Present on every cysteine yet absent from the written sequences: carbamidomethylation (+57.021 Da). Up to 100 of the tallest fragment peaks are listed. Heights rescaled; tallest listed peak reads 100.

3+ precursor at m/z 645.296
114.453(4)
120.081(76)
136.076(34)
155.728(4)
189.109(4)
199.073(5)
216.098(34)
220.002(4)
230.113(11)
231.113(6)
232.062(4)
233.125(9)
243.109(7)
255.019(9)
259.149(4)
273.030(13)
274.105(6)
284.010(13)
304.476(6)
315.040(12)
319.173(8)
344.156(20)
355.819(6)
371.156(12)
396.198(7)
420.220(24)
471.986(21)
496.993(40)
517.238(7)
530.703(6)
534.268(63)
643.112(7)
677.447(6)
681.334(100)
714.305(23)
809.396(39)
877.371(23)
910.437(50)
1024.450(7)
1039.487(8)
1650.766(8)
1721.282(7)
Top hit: TNQPTGDYFTQFNTGSR
Posterior probability: 99%
Also possible: none
Modified residues: none
Molecular formula: C83H120N24O30
Monoisotopic mass: 1932.8602 Da
Explained intensity: 74%
Protein match: RIB43A-like with coiled-coils protein 2 (RIBC2, Q9H4K1)
Location: 366-382
Residues whose order the peaks leave open: T1-N2, P4-D7, G15-R17
Fragment matches: y6 = 681.334, F immonium = 120.081, y5 = 534.268, y8 = 910.437, y7 = 809.396, Y immonium = 136.076, b2 = 216.098, y4 = 420.220, b7 = 714.305, b8 = 877.371, b3 = 344.156, internal PTGD = 371.156, internal TQ = 230.113, y3 = 319.173, y9-H2O = 1039.487, b9 = 1024.450, y7-H2O++ = 396.198, internal NQ = 243.109, y5-NH3 = 517.238, internal TGD = 274.105, b2-NH3 = 199.073

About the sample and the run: Origin (species): Homo sapiens. Tandem mass spectra were obtained by HCD.